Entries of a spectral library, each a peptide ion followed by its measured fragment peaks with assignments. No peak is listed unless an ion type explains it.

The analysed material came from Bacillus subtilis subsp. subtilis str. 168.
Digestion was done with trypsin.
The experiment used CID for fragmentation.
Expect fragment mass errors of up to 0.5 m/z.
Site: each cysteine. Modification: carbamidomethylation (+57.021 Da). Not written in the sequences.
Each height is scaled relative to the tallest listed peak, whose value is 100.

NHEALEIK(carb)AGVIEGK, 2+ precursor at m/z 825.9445
- 446.3 Th / 21 <y4>
- 565.3 Th / 23 <b5>
- 602.4 Th / 45 <y6>
- 673.5 Th / 35 <y7>
- 694.3 Th / 31 <b6>
- 807.5 Th / 100 <b7>
- 1086.8 Th / 31 <y10>
- 1199.9 Th / 31 <y11>
- 1270.8 Th / 55 <y12>
- 1318.8 Th / 31 <b12>
Confidence in the match: 0.90